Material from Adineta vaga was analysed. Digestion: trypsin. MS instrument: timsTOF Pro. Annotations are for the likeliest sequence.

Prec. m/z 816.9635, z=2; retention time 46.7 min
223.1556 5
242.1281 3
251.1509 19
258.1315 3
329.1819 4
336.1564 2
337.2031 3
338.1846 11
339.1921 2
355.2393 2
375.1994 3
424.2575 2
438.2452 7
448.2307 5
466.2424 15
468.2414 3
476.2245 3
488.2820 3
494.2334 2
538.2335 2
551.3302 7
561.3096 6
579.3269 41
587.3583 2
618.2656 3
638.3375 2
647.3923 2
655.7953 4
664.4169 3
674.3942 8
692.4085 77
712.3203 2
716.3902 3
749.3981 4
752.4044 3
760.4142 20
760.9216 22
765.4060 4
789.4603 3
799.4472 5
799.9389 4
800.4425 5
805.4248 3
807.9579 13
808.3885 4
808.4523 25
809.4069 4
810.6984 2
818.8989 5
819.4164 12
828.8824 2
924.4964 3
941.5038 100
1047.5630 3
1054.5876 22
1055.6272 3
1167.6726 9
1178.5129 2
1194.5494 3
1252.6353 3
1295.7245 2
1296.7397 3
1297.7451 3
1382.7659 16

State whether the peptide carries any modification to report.
Nope.

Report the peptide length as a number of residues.
It contains 14 residues.

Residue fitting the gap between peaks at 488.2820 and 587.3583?
The difference is 99.0763, which corresponds to valine (V), residue mass 99.0684.

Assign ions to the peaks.
223.1556 = a2; 251.1509 = b2; 329.1819 = internal SQL; 338.1846 = b3; 375.1994 = y3; 438.2452 = a4; 448.2307 = b4-H2O; 466.2424 = b4; 468.2414 = internal LPQE; 488.2820 = y4; 551.3302 = a5; 561.3096 = b5-H2O; 579.3269 = b5; 587.3583 = y5; 664.4169 = a6; 674.3942 = b6-H2O; 692.4085 = b6; 716.3902 = y6; 760.4142 = y13^2; 760.9216 = y13^2+i; 789.4603 = b7; 807.9579 = precursor-H2O^2; 808.4523 = precursor-NH3^2; 941.5038 = y8; 1054.5876 = y9; 1167.6726 = y10; 1295.7245 = y11; 1382.7659 = y12

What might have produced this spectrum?
LHSQLLPQEVIAER
Confidence: secure, 99%
Close rivals: n/a

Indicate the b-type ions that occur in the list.
b2, b3, b4, b5, b6 and b7.

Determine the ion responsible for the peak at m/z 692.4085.
The m/z 692.4085 peak is b6, meaning the first 6 residues (LHSQLL), charge 1+.

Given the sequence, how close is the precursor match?
The calculated value is m/z 816.9570, and the resulting error is +7.9 ppm.

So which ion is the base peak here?
The annotation at m/z 941.5038 is y8, which stands for the last 8 residues (PQEVIAER), charge 1+.